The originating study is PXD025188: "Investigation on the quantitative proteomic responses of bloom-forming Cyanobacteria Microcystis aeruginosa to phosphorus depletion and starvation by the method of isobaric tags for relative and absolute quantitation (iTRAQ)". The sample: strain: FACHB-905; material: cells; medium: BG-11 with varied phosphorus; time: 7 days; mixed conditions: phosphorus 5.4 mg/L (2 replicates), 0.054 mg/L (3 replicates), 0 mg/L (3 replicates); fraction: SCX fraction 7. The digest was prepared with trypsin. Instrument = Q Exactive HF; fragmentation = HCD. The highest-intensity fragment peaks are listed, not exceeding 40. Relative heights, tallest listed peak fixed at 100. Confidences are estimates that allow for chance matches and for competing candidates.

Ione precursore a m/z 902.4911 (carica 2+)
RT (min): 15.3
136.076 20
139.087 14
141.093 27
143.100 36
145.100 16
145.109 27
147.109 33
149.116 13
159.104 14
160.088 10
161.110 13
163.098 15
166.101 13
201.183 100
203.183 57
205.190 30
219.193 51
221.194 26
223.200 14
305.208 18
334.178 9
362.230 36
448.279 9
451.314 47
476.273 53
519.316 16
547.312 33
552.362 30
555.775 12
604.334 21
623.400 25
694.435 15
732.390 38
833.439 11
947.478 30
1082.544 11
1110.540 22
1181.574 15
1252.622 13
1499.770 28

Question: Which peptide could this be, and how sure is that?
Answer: (+304.21)-GNAGQTNYAATK(+304.21) - near certain

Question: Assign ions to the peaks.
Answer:
136.076 imm(Y)
305.208 whole tag
362.230 b1
448.279 a2
451.314 y1
476.273 b2
519.316 a3
547.312 b3
552.362 y2
604.334 b4
623.400 y3
694.435 y4
732.390 b5
833.439 b6
947.478 b7
1082.544 a8
1110.540 b8
1181.574 b9
1252.622 b10

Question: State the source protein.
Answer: PHA-specific acetoacetyl-CoA reductase (phaB, B0JWU0), residues 138 to 149.

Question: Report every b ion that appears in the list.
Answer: b1, b2, b3, b4, b5, b6, b7, b8, b9 and b10.